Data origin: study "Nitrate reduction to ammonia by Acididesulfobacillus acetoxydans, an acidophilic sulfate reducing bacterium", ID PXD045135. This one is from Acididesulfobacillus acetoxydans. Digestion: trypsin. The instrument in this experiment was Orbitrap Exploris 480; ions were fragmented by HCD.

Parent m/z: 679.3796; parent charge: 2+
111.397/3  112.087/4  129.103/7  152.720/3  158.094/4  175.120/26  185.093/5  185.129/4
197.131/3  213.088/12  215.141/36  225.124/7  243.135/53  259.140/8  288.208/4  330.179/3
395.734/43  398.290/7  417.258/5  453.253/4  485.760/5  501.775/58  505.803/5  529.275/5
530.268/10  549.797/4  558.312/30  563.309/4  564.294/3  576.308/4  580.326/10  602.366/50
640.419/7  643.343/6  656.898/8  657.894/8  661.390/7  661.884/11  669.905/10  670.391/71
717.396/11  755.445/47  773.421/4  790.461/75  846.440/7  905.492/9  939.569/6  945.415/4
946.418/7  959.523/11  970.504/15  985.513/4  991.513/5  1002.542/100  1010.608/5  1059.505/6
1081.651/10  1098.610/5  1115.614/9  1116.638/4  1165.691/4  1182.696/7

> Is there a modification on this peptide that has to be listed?
No, none to report.

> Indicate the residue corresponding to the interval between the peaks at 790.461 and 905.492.
The step is 115.031; aspartate (D) has residue mass 115.027 and matches it.

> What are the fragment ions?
{"y1": 175.120, "y3": 417.258, "y4": 580.326, "y6": 790.461, "y6²⁺": 395.734, "y7": 905.492, "y7²⁺": 453.253, "y8": 1002.542, "y8²⁺": 501.775, "y9²⁺": 558.312, "b2": 243.135, "y1-NH3": 158.094, "y8-NH3": 985.513, "y9-NH3": 1098.610, "b2-H2O": 225.124, "a2": 215.141, "int(PD-CO)": 185.093, "int(PD)": 213.088, "R-NH3 immonium": 112.087}

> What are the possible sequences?
EILPDPIYKNR [confident, 99%]
Looks chimeric with: KLRIEDALAATR (2+, m/z 678.91): b3 398.290, y6 602.366, b5 640.419, y7 717.396, b6 755.445, y8 846.440, b8 939.569, y9 959.523, b9 1010.608, b11 1182.696